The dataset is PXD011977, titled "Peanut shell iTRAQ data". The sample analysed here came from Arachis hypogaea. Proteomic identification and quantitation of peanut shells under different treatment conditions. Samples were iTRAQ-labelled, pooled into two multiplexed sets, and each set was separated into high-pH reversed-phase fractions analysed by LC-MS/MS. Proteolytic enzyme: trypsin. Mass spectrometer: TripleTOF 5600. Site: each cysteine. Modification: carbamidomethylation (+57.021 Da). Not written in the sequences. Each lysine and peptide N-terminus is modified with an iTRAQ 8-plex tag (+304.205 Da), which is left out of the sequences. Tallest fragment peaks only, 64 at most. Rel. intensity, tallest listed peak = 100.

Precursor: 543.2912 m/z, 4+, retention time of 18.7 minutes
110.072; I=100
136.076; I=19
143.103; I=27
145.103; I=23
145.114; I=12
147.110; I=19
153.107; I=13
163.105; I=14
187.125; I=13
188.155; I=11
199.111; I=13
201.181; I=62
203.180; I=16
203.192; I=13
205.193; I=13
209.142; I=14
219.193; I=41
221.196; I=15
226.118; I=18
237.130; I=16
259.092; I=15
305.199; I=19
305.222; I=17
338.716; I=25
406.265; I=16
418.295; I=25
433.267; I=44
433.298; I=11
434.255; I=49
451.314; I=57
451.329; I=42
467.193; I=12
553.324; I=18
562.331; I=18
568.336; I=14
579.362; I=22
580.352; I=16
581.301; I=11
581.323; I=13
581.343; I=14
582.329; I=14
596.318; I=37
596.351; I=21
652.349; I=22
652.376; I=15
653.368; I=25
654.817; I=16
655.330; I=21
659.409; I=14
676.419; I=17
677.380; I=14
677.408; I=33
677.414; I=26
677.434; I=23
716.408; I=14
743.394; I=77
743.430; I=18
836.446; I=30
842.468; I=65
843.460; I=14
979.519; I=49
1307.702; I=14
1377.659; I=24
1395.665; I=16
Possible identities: {"QYFVHVDDSVPQK": "firm"}
Elemental formula: C85[13C]14H152N24[15N]2O28
Precursor error: -14.9 ppm
Share of listed intensity explained: 45%
Bonds covered: 9 of 12
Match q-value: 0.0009
Protein: ATP-dependent 6-phosphofructokinase (PFK, A0A445D399)
Protein positions: 102-114
Protein's organism: Arachis hypogaea
Measured neutral mass: 2169.136 Da
Matched peaks:
110.072	H immonium
136.076	Y immonium
226.118	int(PQ)
237.130	int(VH)
338.716	y3^2+
433.267	b1
433.298	y1-18
451.314	y1
562.331	y2-17
568.336	a2
579.362	y2
596.318	y8^2+
654.817	b8^2+
655.330	b8^2+ 13C
659.409	y3-17
676.419	y3
743.394	b3
842.468	b4
843.460	b4 13C
979.519	b5
1377.659	b9-18
1395.665	b9